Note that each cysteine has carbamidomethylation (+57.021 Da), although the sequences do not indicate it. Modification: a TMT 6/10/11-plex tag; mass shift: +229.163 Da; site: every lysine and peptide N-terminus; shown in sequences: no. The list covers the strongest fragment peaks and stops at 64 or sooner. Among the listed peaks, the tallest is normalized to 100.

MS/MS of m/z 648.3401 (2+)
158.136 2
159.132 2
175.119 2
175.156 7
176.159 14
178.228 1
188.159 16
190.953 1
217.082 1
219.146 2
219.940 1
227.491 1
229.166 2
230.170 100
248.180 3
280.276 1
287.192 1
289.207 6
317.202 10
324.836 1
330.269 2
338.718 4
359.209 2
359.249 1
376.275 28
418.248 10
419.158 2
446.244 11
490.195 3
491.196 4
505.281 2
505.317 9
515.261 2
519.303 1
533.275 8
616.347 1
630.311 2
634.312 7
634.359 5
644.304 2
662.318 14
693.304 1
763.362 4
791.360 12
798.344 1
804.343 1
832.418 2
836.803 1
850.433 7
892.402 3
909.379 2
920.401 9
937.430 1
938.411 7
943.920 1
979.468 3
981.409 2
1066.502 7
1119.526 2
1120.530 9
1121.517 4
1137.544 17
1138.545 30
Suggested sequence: SESEEEK
Match confidence: 0.99
Chemical formula: C48[13C]8H92N10[15N]2O22; Theoretical neutral mass: 1294.6658 Da; Error: -0.1 ppm; Bonds covered: 6 of 6; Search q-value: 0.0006; Order not shown by the fragments: none
Annotation: 230.17 (intact tag); 289.21 (a1); 317.20 (b1); 359.25 (y1-NH3); 376.28 (y1); 418.25 (a2); 446.24 (b2); 505.28 (a3); 505.32 (y2); 515.26 (b3-H2O); 533.28 (b3); 616.35 (y3-H2O); 634.36 (y3); 644.30 (b4-H2O); 662.32 (b4); 763.36 (a5); 791.36 (b5); 832.42 (y5-H2O); 850.43 (y5); 892.40 (a6); 920.40 (b6); 979.47 (y6)

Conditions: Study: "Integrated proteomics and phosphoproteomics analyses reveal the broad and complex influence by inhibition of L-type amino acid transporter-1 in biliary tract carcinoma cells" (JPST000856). Organism of origin: Homo sapiens. Recorded for this sample: strain: KKU-213; material: biliary tract cancer cells; extract: whole proteome. Protease for the digest: trypsin. Acquisition instrument: Q Exactive.